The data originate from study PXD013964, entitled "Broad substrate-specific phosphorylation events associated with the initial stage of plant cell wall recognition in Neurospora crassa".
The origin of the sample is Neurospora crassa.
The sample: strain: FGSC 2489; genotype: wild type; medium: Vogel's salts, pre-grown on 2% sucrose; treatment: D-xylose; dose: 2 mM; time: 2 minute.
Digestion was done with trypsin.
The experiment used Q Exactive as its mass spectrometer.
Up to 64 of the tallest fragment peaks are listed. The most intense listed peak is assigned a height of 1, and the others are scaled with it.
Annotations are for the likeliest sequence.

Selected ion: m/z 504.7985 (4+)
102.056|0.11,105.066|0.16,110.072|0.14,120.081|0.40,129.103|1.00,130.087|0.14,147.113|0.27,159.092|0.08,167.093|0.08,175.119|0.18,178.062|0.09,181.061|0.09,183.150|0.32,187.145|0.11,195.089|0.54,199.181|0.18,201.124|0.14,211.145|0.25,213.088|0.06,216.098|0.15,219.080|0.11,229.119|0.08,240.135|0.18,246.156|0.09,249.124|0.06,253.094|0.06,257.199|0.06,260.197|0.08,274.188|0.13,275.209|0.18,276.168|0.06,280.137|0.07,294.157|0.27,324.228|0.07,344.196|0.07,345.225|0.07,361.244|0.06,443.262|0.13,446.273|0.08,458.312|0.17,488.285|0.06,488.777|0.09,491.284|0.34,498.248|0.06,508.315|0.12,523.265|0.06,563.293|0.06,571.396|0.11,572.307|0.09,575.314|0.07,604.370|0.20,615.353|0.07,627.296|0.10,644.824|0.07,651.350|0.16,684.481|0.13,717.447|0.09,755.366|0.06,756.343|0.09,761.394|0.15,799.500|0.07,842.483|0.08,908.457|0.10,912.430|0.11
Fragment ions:
y1-H2O+: 129.103
immonium F: 120.081
y4+: 491.284
y1+: 147.113
y5+: 604.370
y2+: 275.209
b2+: 216.098
y1-NH3+: 130.087
b4+: 443.262
immonium E: 102.056
y6+: 717.447
b5+: 572.307
b3+: 344.196
int. PLI: 324.228
y2-H2O+: 257.199
Sequence: SQKVEFEKPLILLSEKK
Conf.: firm
Close rivals: n/a
Mods: none | Error: -0.9 ppm | Cleavages seen: 9 of 16 | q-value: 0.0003 | Neutral mass: 2015.165 Da